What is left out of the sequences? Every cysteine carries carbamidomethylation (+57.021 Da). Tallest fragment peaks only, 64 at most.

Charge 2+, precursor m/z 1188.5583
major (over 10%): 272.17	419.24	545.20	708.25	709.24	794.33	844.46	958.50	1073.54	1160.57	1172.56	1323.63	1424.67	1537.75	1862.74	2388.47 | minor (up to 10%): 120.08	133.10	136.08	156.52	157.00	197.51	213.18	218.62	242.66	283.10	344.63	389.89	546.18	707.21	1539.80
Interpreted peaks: 272.17 [y2 +PR], 419.24 [y3 +F], 844.46 [y7], 958.50 [y8 +N], 1073.54 [y9 +D], 1160.57 [y10 +S], 1323.63 [y11 +Y], 1424.67 [y12 +T], 1537.75 [y13 +L], 283.10 [b3-H2O], 545.20 [b5-H2O], 546.18 [b5-NH3], 708.25 [b6-H2O], 709.24 [b6-NH3], 120.08 [F immonium], 136.08 [Y immonium]
Peptide call: ENGFDYLLTYSDNPQTVFPR (90%)
Mods: none
Chemical formula: C108H154N26O35
Calculated mass: 2375.1070 Da
Precursor error: -2.1 ppm
Share of listed intensity explained: 84%
Bonds covered: 9 of 19
Order taken from the database: E1-L7, P14-V17, P19-R20

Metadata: Sample: Homo sapiens. Fragmentation: HCD.